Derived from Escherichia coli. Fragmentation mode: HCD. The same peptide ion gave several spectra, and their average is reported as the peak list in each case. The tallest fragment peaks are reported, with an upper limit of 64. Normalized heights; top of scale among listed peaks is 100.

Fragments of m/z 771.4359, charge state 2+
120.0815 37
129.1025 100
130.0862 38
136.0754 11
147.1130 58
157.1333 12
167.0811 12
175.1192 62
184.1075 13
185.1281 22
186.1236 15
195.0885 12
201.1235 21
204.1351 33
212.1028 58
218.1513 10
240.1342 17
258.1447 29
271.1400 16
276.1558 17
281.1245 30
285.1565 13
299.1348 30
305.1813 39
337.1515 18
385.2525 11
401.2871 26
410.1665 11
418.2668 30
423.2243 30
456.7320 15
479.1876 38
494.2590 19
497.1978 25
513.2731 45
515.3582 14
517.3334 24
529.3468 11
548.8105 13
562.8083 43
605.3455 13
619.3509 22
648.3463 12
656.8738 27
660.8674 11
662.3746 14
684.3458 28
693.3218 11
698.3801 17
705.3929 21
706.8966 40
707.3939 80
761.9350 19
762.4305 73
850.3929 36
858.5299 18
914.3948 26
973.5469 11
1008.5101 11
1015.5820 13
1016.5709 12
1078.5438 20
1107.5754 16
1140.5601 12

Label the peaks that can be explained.
129.1025 -> y1-H2O, 130.0862 -> y1-NH3, 147.1130 -> y1, 186.1236 -> y2-H2O, 204.1351 -> y2, 305.1813 -> y3, 418.2668 -> y4, 456.7320 -> b7++, 513.2731 -> b8++, 517.3334 -> y5, 562.8083 -> b9++, 619.3509 -> b10++, 660.8674 -> b11-H2O++, 684.3458 -> b5, 698.3801 -> b12++, 762.4305 -> prec-H2O++, 858.5299 -> y8, 973.5469 -> y9, 1008.5101 -> b8-NH3, 1107.5754 -> b9-NH3

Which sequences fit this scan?
* [+27.9949]-IRRDDEVIVLTGK, 0.99